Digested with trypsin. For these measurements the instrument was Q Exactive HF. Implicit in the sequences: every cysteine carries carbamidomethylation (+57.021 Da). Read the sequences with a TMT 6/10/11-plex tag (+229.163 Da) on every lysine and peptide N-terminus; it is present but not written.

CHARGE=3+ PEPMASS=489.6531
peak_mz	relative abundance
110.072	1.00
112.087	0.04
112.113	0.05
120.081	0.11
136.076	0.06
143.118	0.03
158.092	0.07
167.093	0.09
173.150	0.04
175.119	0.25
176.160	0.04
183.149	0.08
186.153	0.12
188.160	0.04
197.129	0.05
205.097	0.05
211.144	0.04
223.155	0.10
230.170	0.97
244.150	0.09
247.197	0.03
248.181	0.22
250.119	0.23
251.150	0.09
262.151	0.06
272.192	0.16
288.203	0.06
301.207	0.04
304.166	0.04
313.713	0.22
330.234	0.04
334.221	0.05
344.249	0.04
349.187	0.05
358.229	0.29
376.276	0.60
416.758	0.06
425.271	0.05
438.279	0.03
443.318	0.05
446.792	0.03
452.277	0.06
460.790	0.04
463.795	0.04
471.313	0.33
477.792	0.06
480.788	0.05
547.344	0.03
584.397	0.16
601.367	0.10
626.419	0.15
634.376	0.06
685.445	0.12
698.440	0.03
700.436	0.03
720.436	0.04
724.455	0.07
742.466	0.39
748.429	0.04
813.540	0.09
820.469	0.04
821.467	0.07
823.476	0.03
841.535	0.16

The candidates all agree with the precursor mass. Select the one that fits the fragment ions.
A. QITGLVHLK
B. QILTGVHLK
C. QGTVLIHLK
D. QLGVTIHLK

Answer: B, QILTGVHLK. A count of matched b and y ions gives 7 for A, 9 for B, 5 for C and 6 for D.

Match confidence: 0.99
Peak labels: [(110.072, "immonium H"), (223.155, "HL-CO internal"), (230.170, "cleaved tag"), (251.150, "HL internal"), (313.713, "y3++"), (330.234, "a1+"), (358.229, "b1+"), (376.276, "y1+"), (443.318, "a2+"), (471.313, "b2+"), (584.397, "b3+"), (626.419, "y3+"), (685.445, "b4+"), (724.455, "b5-H2O+"), (742.466, "b5+"), (813.540, "a6+"), (841.535, "b6+")]